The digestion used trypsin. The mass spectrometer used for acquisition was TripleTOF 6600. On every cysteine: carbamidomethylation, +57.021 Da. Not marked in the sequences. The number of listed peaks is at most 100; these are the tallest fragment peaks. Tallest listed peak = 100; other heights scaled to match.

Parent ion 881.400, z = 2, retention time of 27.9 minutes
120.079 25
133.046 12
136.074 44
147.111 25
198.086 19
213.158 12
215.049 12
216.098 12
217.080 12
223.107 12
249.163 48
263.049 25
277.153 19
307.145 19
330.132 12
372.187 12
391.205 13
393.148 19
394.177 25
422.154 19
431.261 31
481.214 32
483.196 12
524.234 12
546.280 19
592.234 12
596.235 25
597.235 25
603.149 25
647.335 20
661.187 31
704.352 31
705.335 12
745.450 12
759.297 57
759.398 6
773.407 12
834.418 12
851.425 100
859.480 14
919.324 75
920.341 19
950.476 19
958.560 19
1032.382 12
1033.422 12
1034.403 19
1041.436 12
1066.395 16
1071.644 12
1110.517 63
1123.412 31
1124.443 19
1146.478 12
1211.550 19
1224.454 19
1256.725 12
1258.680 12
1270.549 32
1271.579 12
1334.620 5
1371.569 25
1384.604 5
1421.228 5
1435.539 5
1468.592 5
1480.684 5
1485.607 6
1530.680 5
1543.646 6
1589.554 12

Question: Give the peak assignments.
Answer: 147.111 y1 +K; 431.261 y4 +GNL; 546.280 y5 +D; 647.335 y6 +T; 704.352 y7 +G; 851.425 y8 +F; 950.476 y9 +V; 1110.517 y10 +C; 1270.549 y11 +C; 1371.569 y12 +T; 277.153 b2 +LY; 391.205 b3 +N; 1468.592 y13-17; 1041.436 b8-17; 1485.607 b13-17; 249.163 a2; 120.079 immonium F; 136.074 immonium Y

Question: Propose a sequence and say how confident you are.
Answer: LYNTCCVFGTDGNLK (confidence 0.99)

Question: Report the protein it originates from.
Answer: Omega-amidase, chloroplastic (LOC101503211, A0A1S2Y9C9), residues 173 to 187.